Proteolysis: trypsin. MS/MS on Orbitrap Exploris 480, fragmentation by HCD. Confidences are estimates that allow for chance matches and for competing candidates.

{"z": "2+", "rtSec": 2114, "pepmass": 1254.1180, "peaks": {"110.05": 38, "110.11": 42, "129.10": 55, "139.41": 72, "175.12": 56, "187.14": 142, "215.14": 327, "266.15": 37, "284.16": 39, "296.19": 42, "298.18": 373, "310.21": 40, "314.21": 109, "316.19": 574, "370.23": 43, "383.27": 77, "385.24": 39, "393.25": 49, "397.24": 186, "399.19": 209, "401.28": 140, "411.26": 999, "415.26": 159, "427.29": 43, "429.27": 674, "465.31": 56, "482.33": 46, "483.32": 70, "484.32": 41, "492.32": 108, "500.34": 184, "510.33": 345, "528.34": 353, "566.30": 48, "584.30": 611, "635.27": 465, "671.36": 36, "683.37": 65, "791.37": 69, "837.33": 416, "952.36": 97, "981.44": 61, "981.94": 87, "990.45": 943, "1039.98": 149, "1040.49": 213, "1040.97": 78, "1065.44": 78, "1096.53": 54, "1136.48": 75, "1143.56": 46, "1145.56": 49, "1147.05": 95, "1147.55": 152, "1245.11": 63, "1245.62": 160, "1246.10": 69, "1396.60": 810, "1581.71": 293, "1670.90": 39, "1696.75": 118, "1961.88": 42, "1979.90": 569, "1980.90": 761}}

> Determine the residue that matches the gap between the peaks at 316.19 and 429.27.
The two peaks differ by 113.08; this matches leucine or isoleucine (L/I), residue mass 113.08.

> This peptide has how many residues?
23 residues in total.

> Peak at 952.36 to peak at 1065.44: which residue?
They sit 113.08 apart, and that matches leucine or isoleucine (L/I) (residue mass 113.08).

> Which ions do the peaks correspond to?
m/z 175.12: y1
m/z 635.27: y5
m/z 837.33: y7
m/z 952.36: y8
m/z 1065.44: y9
m/z 1136.48: y10
m/z 1396.60: y12
m/z 1581.71: y14
m/z 1696.75: y15
m/z 1979.90: y18
m/z 990.45: y18++
m/z 1039.98: y19++
m/z 1096.53: y20++
m/z 1147.05: y21++
m/z 215.14: b2
m/z 316.19: b3
m/z 429.27: b4
m/z 528.34: b5
m/z 1670.90: b16
m/z 1961.88: y18-H2O
m/z 981.44: y18-H2O++
m/z 981.94: y18-NH3++
m/z 298.18: b3-H2O
m/z 411.26: b4-H2O
m/z 510.33: b5-H2O
m/z 187.14: a2
m/z 401.28: a4
m/z 500.34: a5
m/z 1245.11: p-H2O++
m/z 266.15: internal VPS-H2O
m/z 284.16: internal VPS
m/z 296.19: internal TLV-H2O
m/z 310.21: internal LVP
m/z 314.21: internal TLV
m/z 397.24: internal LVPS
m/z 399.19: internal PSVD
m/z 427.29: internal LTLV
m/z 584.30: internal PSVDGK
m/z 1040.49: y19++ isotope
m/z 1147.55: y21++ isotope
m/z 1245.62: p-H2O++ isotope
m/z 1980.90: y18 isotope

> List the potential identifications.
TLTLVPSVDGKPYALDSDGNCWR (confident)

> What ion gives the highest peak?
That's b4-H2O at m/z 411.26, in other words the first 4 residues (TLTL), charge 1+ after loss of water.

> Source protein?
Aminoglycoside phosphotransferase domain-containing protein (Amuc_0030, B2UL88), residues 88 to 110.

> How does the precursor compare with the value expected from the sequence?
Using the theoretical m/z of 1254.1154, one obtains an error of +2.1 ppm.